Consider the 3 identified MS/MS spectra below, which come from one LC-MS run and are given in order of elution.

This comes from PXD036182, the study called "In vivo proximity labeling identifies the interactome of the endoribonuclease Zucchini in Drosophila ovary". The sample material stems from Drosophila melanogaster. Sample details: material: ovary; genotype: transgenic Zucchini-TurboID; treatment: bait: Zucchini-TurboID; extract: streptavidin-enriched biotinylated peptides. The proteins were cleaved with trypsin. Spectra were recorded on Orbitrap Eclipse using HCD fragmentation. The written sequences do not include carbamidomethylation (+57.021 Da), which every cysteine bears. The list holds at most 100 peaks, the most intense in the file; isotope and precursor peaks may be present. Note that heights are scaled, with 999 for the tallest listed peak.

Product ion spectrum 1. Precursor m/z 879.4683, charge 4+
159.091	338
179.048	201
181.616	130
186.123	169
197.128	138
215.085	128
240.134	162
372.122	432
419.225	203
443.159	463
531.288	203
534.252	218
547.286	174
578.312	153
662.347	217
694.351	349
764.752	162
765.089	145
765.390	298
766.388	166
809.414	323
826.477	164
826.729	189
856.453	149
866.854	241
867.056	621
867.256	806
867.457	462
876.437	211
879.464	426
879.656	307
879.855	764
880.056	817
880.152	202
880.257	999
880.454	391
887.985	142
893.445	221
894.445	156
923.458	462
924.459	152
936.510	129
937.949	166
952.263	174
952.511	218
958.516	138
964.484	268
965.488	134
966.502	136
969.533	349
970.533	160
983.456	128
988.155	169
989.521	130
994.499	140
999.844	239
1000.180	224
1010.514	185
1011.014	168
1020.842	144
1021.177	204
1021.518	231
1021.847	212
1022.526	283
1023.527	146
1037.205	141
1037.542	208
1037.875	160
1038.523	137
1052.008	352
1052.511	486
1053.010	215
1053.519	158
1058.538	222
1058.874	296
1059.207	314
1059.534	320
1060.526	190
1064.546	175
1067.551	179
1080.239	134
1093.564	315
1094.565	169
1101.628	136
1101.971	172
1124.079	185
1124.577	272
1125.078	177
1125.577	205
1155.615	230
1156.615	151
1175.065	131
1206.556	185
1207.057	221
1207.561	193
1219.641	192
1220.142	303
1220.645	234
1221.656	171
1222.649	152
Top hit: GPGAGSKTSLLWINLENSARLGGSALAQAYAQQGK [0.99]
Fragment assignments: 159.09 = imm. W; 186.12 = y2-H2O; 531.29 = y5; 578.31 = b12++; 694.35 = y6; 765.39 = y7; 766.39 = y7 isotope; 856.45 = b10; 879.46 = p++++; 893.45 = y8; 894.45 = y8 isotope; 952.51 = b11-NH3; 964.48 = y9; 965.49 = y9 isotope; 969.53 = b11; 970.53 = b11 isotope; 1010.51 = y20++; 1011.01 = y20++ isotope; 1058.54 = y21-NH3++; 1124.08 = y22++; 1124.58 = y22++ isotope; 1125.08 = y22++ 2nd isotope; 1125.58 = y22++ 3rd isotope; 1155.62 = b12; 1156.62 = b12 isotope; 1219.64 = b25++; 1220.14 = b25++ isotope; 1220.65 = b25++ 2nd isotope

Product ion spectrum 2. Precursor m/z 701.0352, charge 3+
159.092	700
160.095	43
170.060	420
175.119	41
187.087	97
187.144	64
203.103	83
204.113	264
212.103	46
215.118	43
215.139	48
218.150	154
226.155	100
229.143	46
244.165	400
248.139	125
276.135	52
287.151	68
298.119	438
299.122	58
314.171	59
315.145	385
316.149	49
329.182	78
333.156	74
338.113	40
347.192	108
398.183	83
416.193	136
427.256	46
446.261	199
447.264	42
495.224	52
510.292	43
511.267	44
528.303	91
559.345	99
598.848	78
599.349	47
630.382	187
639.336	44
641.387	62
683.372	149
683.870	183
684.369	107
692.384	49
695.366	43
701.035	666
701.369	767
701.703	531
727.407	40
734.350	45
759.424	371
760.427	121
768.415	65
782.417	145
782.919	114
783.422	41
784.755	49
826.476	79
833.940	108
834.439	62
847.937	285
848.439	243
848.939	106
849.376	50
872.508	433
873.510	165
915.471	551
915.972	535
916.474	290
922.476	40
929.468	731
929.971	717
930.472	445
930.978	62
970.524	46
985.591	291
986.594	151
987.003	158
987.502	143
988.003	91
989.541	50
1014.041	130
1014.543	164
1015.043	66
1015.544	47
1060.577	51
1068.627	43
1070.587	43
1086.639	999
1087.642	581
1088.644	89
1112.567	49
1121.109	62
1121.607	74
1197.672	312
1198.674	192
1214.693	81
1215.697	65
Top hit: [+42.0106]-SINLRTVYAFAREMYPK [0.99]
Fragment assignments: 215.14 = a2; 226.16 = y2-H2O; 244.17 = y2; 329.18 = a3; 695.37 = p-NH3+++; 701.04 = p+++; 701.37 = p+++ isotope; 701.70 = p+++ 2nd isotope; 727.41 = b6; 782.42 = b13++; 782.92 = b13++ isotope; 783.42 = b13++ 2nd isotope; 826.48 = b7; 847.94 = b14++; 848.44 = b14++ isotope; 848.94 = b14++ 2nd isotope; 929.47 = b15++; 929.97 = b15++ isotope; 930.47 = b15++ 2nd isotope; 930.98 = b15++ 3rd isotope; 989.54 = b8; 1060.58 = b9
Probable second peptide in the scan: WQTLIEAIVEAK (2+), giving 218.15 = y2; 315.15 = b2; 347.19 = y3; 416.19 = b3; 446.26 = y4; 559.35 = y5; 630.38 = y6; 759.42 = y7; 872.51 = y8; 985.59 = y9; 1086.64 = y10; 1214.69 = y11

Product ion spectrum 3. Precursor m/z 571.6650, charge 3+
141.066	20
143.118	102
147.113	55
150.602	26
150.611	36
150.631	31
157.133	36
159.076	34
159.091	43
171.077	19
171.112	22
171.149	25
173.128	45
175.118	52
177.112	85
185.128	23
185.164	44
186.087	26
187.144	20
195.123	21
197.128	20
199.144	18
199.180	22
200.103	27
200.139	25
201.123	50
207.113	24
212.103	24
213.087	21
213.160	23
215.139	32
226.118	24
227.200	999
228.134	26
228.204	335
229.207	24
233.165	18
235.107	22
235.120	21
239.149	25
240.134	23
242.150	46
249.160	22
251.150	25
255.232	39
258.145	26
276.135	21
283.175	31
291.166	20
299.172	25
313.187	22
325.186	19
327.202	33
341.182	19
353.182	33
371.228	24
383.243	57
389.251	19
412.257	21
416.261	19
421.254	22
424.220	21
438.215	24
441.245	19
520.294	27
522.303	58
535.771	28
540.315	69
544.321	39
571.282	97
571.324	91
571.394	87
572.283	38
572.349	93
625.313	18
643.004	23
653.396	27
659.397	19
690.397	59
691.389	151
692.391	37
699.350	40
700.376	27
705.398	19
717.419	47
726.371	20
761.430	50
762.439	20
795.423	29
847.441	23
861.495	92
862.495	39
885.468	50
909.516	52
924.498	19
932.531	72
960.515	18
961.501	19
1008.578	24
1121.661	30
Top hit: QIQAVIQAGIFQQLR [0.99]
Fragment assignments: 175.12 = y1; 242.15 = b2; 353.18 = b3-NH3; 416.26 = y3; 424.22 = b4-NH3; 441.25 = b4; 522.30 = b5-H2O; 540.32 = b5; 544.32 = y4; 653.40 = b6; 691.39 = y5; 692.39 = y5 isotope; 861.50 = y7; 862.50 = y7 isotope; 909.52 = b9; 932.53 = y8